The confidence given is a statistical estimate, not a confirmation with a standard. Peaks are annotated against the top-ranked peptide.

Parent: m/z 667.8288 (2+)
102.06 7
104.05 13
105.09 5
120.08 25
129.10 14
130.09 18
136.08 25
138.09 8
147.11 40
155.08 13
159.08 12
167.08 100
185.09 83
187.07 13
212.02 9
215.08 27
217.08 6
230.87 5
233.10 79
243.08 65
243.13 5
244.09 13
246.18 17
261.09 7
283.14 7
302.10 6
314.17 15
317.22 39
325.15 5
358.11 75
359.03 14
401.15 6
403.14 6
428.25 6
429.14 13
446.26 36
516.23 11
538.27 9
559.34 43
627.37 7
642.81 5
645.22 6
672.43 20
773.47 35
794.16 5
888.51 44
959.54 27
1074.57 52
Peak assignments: 147.11 y1, 246.18 y2, 317.22 y3, 446.26 y4, 559.34 y5, 672.43 y6, 773.47 y7, 888.51 y8, 959.54 y9, 1074.57 y10, 261.09 b2, 129.10 y1-H2O, 130.09 y1-NH3, 428.25 y4-H2O, 243.08 b2-H2O, 358.11 b3-H2O, 429.14 b4-H2O, 645.22 b6-H2O, 102.06 a1, 233.10 a2, 159.08 internal DA-CO, 187.07 internal DA, 217.08 internal DT, 243.13 internal IE, 302.10 internal DAD, 314.17 internal IEA, 104.05 imm(M)
Peptide call: EMDADTLIEAVK
Conf.: 99%
Precursor error: -0.4 ppm
Explained intensity: 65%
Backbone bonds with an ion: 10 of 11
Taxon: Bacillus subtilis
Observed mass: 1333.643 Da

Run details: Organism: Bacillus subtilis subsp. subtilis str. 168. The peptides result from digestion with trypsin. The spectra were recorded on Q Exactive.